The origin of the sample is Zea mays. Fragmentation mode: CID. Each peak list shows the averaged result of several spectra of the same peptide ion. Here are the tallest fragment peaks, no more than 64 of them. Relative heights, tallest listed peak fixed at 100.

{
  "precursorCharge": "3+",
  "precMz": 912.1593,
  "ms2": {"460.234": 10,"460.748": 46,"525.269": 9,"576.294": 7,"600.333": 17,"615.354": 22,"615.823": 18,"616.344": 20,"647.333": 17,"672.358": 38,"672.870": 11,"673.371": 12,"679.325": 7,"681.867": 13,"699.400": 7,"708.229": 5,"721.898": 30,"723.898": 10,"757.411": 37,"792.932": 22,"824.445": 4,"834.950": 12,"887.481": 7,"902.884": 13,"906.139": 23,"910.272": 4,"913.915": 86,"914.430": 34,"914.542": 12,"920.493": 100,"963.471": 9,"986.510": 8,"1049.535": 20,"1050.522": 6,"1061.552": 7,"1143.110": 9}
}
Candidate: YVTSDIQRPVAIVAATEPAHAQAAVR (0.90)
Modified residues: none; Explained intensity: 59%; Bond coverage: 10 of 25; Order not shown by the fragments: Y1-I6, Q7-R8, P9-A11, P18-H20, A21-R26
Fragment ions:
920.493	y9
460.748	y9++
672.358	b12++
757.411	b14++
721.898	b13++
906.139	parent-H2O+++
615.354	y6
792.932	b15++
1049.535	y10
615.823	b11++
834.950	b16-NH3++
673.371	b12++ M+2
672.870	b12++ M+1
525.269	y10++
963.471	b8
679.325	b6
1050.522	y10 M+1